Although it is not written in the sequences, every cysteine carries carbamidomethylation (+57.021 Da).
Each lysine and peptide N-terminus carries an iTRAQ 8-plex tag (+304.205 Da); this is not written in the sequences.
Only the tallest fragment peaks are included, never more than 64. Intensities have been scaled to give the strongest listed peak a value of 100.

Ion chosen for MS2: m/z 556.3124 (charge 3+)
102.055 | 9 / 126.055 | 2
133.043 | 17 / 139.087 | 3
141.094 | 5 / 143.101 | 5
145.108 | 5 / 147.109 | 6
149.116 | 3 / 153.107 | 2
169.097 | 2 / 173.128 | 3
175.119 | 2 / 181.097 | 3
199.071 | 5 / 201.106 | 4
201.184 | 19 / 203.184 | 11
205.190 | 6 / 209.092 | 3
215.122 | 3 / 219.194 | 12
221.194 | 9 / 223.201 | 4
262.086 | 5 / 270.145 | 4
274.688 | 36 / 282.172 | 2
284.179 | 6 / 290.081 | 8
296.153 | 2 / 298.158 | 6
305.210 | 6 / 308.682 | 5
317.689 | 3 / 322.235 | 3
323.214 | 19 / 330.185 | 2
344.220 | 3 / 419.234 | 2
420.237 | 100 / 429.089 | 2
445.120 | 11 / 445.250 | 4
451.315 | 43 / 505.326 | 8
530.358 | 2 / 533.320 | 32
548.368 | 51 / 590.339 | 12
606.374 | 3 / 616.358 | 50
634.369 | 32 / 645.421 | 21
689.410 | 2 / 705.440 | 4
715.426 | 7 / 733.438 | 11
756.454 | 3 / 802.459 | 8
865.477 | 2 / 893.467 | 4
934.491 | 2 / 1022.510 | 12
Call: DLTVCEPPK
ID confidence: favoured
Also possible: DITVCEPPK (outside chance)
Precursor neutral mass: 1665.915 Da
Assigned peaks for the leading candidate: 451.315: y1 +K | 548.368: y2 +P | 274.688: y2^2 | 645.421: y3 +P | 323.214: y3^2 | 934.491: y5 +CE | 420.237: b1 +D | 533.320: b2 +L | 634.369: b3 +T | 733.438: b4 +V | 893.467: b5 +C | 1022.510: b6 +E | 530.358: y2-H2O | 756.454: y4-H2O | 616.358: b3-H2O | 715.426: b4-H2O | 505.326: a2 | 606.374: a3 | 705.440: a4 | 865.477: a5 | 262.086: internal CE-CO | 290.081: internal CE | 102.055: Imm-E | 133.043: Imm-C(cam) | 305.210: tag ion

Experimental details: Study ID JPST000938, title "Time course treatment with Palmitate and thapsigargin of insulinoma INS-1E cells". The sample derives from Rattus rattus. Sample details: material: INS-1E insulinoma cells; strain: INS-1E. The protease used was trypsin. Acquired on LTQ Orbitrap Velos with HCD.